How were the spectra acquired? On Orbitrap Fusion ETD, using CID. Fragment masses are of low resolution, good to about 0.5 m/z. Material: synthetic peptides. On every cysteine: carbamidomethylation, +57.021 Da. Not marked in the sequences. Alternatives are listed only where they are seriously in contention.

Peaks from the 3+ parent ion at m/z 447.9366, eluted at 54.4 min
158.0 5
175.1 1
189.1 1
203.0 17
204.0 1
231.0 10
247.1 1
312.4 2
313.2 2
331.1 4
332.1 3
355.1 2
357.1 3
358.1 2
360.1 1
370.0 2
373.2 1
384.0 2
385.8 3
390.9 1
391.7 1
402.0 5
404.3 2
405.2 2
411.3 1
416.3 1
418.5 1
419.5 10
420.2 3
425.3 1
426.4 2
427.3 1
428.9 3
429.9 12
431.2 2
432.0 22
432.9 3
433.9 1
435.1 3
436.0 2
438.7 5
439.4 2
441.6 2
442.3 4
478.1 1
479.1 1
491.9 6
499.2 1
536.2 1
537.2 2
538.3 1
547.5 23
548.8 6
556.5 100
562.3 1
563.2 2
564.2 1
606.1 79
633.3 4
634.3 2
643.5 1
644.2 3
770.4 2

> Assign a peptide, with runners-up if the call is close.
MVELVHFLLLK, probability 99%

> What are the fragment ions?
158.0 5 none
175.1 1 none
189.1 1 none
203.0 17 a2
204.0 1 none
231.0 10 b2
247.1 1 none
312.4 2 none
313.2 2 none
331.1 4 none
332.1 3 none
355.1 2 none
357.1 3 none
358.1 2 none
360.1 1 none
370.0 2 none
373.2 1 none
384.0 2 none
385.8 3 y6++
390.9 1 none
391.7 1 none
402.0 5 none
404.3 2 none
405.2 2 none
411.3 1 none
416.3 1 none
418.5 1 none
419.5 10 none
420.2 3 none
425.3 1 none
426.4 2 none
427.3 1 none
428.9 3 b7++
429.9 12 none
431.2 2 none
432.0 22 none
432.9 3 none
433.9 1 none
435.1 3 none
436.0 2 none
438.7 5 none
439.4 2 none
441.6 2 none
442.3 4 none
478.1 1 none
479.1 1 none
491.9 6 y8++
499.2 1 none
536.2 1 none
537.2 2 none
538.3 1 none
547.5 23 y9-H2O++
548.8 6 none
556.5 100 y9++
562.3 1 none
563.2 2 none
564.2 1 none
606.1 79 y10++
633.3 4 y5
634.3 2 y5 isotope
643.5 1 none
644.2 3 none
770.4 2 none

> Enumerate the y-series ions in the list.
y5, y6, y8, y9 and y10.

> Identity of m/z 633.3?
m/z 633.3 is due to y5, that is, the last 5 residues (FLLLK), charge 1+.